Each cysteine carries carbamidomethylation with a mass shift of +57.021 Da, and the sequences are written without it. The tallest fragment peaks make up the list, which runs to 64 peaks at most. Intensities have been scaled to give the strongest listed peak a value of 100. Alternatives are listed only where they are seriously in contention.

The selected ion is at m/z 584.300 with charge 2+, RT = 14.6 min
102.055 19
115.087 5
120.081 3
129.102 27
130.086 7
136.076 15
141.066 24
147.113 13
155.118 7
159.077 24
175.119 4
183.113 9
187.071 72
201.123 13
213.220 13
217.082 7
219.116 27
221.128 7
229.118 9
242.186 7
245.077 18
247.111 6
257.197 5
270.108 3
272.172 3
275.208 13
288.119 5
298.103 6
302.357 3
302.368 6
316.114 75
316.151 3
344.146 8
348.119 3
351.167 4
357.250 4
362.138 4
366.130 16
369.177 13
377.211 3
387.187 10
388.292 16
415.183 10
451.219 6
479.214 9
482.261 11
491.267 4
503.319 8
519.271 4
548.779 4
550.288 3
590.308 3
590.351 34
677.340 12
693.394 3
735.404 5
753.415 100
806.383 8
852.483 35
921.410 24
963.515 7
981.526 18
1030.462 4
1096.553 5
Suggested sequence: ADEVYSDLKK
Match confidence: almost certain
Could also be: -
Monoisotopic mass: 1166.5819 Da
Matched intensity: 75%
Cleavages seen: 9 of 9
Measured neutral mass: 1166.585 Da
Stretches of unproven order: none
Identified fragments: 102.055 imm. E; 129.102 y1-H2O; 130.086 y1-NH3; 136.076 imm. Y; 147.113 y1; 159.077 a2; 187.071 b2; 201.123 int(EV-CO); 217.082 int(DE-CO); 229.118 int(EV); 242.186 int(LK); 245.077 int(DE); 257.197 y2-H2O; 275.208 y2; 288.119 a3; 298.103 b3-H2O; 316.114 b3; 316.151 int(SDL); 344.146 int(DEV); 348.119 int(YSD-H2O); 366.130 int(YSD); 377.211 y6²⁺; 387.187 a4; 388.292 y3; 415.183 b4; 479.214 int(EVYS); 482.261 y8-H2O²⁺; 491.267 y8²⁺; 503.319 y4; 548.779 y9²⁺; 590.351 y5; 735.404 y6-H2O; 753.415 y6; 852.483 y7; 963.515 y8-H2O; 981.526 y8; 1096.553 y9

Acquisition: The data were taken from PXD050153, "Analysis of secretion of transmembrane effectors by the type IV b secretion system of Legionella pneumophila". The sample originates from Legionella pneumophila. The digestion used trypsin. Instrument: Q Exactive (fragmentation by HCD).